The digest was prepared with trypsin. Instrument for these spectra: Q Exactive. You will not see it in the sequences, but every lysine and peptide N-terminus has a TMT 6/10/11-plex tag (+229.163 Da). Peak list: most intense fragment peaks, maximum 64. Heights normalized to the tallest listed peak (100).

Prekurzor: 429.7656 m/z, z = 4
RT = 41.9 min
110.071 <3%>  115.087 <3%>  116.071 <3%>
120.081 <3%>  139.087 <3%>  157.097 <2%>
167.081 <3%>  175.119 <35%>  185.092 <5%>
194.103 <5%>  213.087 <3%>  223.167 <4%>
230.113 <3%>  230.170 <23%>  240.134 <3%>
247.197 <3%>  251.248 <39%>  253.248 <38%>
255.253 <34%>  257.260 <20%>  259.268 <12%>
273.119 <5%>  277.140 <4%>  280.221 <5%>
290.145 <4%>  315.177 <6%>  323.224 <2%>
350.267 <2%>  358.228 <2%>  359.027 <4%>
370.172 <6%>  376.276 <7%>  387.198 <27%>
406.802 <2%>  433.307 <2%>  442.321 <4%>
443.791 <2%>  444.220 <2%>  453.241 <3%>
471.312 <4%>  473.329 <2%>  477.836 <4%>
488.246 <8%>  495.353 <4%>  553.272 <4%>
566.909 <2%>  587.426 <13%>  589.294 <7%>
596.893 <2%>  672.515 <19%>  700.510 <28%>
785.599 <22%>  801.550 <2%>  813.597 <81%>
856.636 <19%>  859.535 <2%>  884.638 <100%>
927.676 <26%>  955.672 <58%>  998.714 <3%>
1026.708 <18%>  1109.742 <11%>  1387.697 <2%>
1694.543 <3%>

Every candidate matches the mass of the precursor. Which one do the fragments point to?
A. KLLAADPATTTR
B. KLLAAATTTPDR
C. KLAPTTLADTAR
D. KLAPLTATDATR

Choice B (KLLAAATTTPDR).

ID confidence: 99%
Peak labels: 175.119 = y1 +R, 290.145 = y2 +D, 387.198 = y3 +P, 194.103 = y3^2, 488.246 = y4 +T, 589.294 = y5 +T, 587.426 = b1 +K, 700.510 = b2 +L, 813.597 = b3 +L, 884.638 = b4 +A, 955.672 = b5 +A, 1026.708 = b6 +A, 273.119 = y2-NH3, 370.172 = y3-NH3, 1109.742 = b7-H2O, 672.515 = a2, 785.599 = a3, 856.636 = a4, 927.676 = a5, 998.714 = a6, 185.092 = internal PD-CO, 213.087 = internal PD, 230.170 = intact tag